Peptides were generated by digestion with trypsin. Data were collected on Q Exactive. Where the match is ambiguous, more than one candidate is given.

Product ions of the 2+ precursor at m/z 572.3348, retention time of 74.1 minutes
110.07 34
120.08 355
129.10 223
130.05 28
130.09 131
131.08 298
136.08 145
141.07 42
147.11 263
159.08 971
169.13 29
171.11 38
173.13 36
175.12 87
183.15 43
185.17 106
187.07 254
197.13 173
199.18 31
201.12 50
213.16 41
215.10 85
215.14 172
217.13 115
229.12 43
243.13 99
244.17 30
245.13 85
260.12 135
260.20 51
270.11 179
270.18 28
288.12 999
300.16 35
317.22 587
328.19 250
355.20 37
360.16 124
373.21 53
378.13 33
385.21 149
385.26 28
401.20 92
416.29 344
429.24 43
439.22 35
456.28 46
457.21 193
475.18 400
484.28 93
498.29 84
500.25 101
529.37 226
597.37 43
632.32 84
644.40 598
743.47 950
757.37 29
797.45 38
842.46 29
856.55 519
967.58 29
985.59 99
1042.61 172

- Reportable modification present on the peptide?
  No modification to report.

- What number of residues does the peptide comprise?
  It has 11 residues.

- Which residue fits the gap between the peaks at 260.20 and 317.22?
  The residue matching the gap of 57.02 is glycine (G), residue mass 57.02.

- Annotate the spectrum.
  147.11 → y1 +K
260.20 → y2 +L
317.22 → y3 +G
416.29 → y4 +V
529.37 → y5 +I
644.40 → y6 +D
743.47 → y7 +V
856.55 → y8 +I
985.59 → y9 +E
1042.61 → y10 +G
159.08 → b2 +TG
288.12 → b3 +E
401.20 → b4 +I
129.10 → y1-H2O
130.09 → y1-NH3
967.58 → y9-H2O
141.07 → b2-H2O
270.11 → b3-H2O
131.08 → a2
260.12 → a3
373.21 → a4
171.11 → int(GL)
185.17 → int(IV-CO)
187.07 → int(GE)
201.12 → int(DI-CO)
213.16 → int(IV)
215.10 → int(VD)
215.14 → int(EI-CO)
229.12 → int(DI)
243.13 → int(EI)
270.18 → int(IVG)
300.16 → int(GEI)
328.19 → int(IVD)
385.21 → int(DIVG)

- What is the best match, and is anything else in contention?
  TGEIVDIVGLK, firm

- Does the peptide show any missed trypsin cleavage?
  It has none.

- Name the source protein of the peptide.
  Tr-type G domain-containing protein (A0A3Q7GYB4), residues 330 to 340.